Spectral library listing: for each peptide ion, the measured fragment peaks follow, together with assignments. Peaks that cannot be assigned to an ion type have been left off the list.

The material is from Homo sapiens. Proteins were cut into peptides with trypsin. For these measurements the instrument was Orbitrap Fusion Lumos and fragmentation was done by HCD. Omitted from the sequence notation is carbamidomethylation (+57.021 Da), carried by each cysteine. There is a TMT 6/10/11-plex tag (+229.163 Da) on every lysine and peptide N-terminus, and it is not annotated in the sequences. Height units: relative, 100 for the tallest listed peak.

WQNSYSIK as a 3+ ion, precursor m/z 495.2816
1. [136.076,90] = immonium Y
2. [223.107,9] = int(SY-CO)
3. [230.170,48] = whole tag
4. [251.102,3] = int(SY)
5. [376.276,100] = y1
6. [388.255,5] = a1
7. [416.250,23] = b1
8. [489.360,44] = y2
9. [516.310,5] = a2
10. [544.308,46] = b2
11. [558.380,3] = y3-H2O
12. [576.391,92] = y3
13. [630.355,9] = a3
14. [658.350,48] = b3
15. [717.387,16] = a4
16. [727.371,22] = b4-H2O
17. [739.453,17] = y4
18. [745.381,41] = b4
19. [826.484,3] = y5
20. [880.449,5] = a5
21. [908.441,6] = b5
22. [977.462,6] = b6-H2O
23. [995.475,5] = b6
Confidence in the match: 99%

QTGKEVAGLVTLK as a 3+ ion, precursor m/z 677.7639
1. [230.170,100] = whole tag
2. [330.234,10] = a1
3. [358.229,20] = b1
4. [376.277,63] = y1
5. [437.283,8] = b4++
6. [459.276,10] = b2
7. [489.361,34] = y2
8. [501.804,55] = b5++
9. [551.339,36] = b6++
10. [586.857,25] = b7++
11. [590.408,56] = y3
12. [615.368,64] = b8++
13. [671.769,8] = p-H2O+++
14. [671.910,52] = b9++
15. [672.092,7] = p-NH3+++
16. [689.476,31] = y4
17. [721.445,32] = b10++
18. [762.963,14] = b11-H2O++
19. [771.967,17] = b11++
20. [787.007,11] = y11++
21. [802.567,7] = y5
22. [819.494,9] = b12-H2O++
23. [837.529,17] = y12++
24. [859.581,24] = y6
25. [1029.685,10] = y8
26. [1342.801,7] = b9
Confidence in the match: 99%

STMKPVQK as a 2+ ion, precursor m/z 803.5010
1. [230.169,100] = whole tag
2. [317.202,8] = b1
3. [376.276,27] = y1
4. [390.252,6] = a2
5. [418.250,14] = b2
6. [453.780,9] = b4++
7. [504.334,26] = y2
8. [549.291,15] = b3
9. [615.871,5] = b7++
10. [645.403,10] = y7++
11. [700.455,99] = y4
12. [794.497,17] = p-H2O++
13. [794.986,6] = p-NH3++
14. [878.551,30] = a4
15. [906.547,70] = b4
16. [1057.713,16] = y5
17. [1102.660,18] = b6
18. [1188.762,5] = y6
19. [1230.731,13] = b7
20. [1289.807,7] = y7
Confidence in the match: 99%